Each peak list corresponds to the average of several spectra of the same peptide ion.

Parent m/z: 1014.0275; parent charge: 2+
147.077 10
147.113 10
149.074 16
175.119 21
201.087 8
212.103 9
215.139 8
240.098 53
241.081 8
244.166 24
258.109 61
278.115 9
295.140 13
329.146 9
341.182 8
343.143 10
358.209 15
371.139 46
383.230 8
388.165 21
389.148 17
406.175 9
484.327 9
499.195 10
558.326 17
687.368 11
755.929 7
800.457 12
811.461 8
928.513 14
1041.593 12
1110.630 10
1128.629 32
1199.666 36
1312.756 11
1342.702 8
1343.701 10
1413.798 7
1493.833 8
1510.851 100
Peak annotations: {"y1": 147.113, "int(NP)": 212.103, "int(TL)": 215.139, "b2-H2O": 240.098, "b2-NH3": 241.081, "y2": 244.166, "b2": 258.109, "y3-NH3": 341.182, "y3": 358.209, "b3-H2O": 371.139, "int(PTLA)": 383.230, "int(QMQ)": 388.165, "b3": 389.148, "b4-H2O": 499.195, "y5": 558.326, "y6": 687.368, "y14++": 755.929, "y7": 800.457, "y8": 928.513, "y9": 1041.593, "y10": 1128.629, "y11": 1199.666, "y12": 1312.756, "y13": 1413.798, "y14-NH3": 1493.833, "y14": 1510.851}
Potential peptides:
* EQMQPTLASLQLESLNPK | 0.99
Modifications: none; Chemical formula: C87H147N23O30S; Monoisotopic mass: 2026.0405 Da; Matched intensity: 79%; Bond coverage: 15 of 17; Residues whose order the peaks leave open: E1-Q2, S14-L15

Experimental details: Material from Escherichia coli was analysed. How were the ions fragmented? By HCD.